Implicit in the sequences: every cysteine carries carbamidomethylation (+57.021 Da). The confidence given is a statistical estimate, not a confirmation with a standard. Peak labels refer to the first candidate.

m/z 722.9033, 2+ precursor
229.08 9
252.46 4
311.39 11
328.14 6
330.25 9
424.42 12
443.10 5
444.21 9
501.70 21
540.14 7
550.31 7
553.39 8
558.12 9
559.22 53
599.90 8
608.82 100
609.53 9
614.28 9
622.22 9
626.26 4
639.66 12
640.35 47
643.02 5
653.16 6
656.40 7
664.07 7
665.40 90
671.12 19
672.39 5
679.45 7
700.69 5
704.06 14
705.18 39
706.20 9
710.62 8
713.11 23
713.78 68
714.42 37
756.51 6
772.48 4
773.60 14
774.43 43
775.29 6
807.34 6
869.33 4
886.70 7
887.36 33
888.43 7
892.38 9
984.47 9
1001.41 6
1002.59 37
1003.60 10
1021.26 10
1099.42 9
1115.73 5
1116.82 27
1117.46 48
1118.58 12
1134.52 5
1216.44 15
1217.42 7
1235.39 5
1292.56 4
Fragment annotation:
- b2, 229.08
- b3, 328.14
- y4, 424.42
- b4, 443.10
- y8^2, 444.21
- y9^2, 501.70
- b5-H2O, 540.14
- y5, 553.39
- b5, 558.12
- y10^2, 559.22
- y11^2, 608.82
- y6-H2O, 622.22
- y6, 640.35
- b6-H2O, 653.16
- y12^2, 665.40
- b6, 671.12
- precursor-H2O^2, 713.78
- y7-H2O, 756.51
- y7, 774.43
- y7+i, 775.29
- y8-H2O, 869.33
- y8, 887.36
- y8+i, 888.43
- b8, 892.38
- y9-H2O, 984.47
- y9, 1002.59
- y9+i, 1003.60
- b9, 1021.26
- y10-H2O, 1099.42
- y10, 1117.46
- y10+i, 1118.58
- b10, 1134.52
- y11, 1216.44
- b11, 1235.39
- b12, 1292.56
Candidates, best first:
1. DLVDDLK[Label:13C(6)]SELTGK[Label:13C(6)]	0.99
Matched intensity: 70%; Bond coverage: 12 of 12; Neutral mass: 1443.792 Da; Stretches of unproven order: none

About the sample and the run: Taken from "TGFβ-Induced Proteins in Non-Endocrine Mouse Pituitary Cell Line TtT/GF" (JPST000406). The specimen is from Mus musculus. The sample: strain: TtT/GF; material: cultured cells; silac mix: vehicle (light) and SB431542 TGFβ receptor I inhibitor (heavy); fraction: fraction 1. The protein sample was treated with trypsin for digestion. Spectrometer: LTQ Orbitrap. Low-resolution MS/MS; allow 0.5 m/z on fragment masses.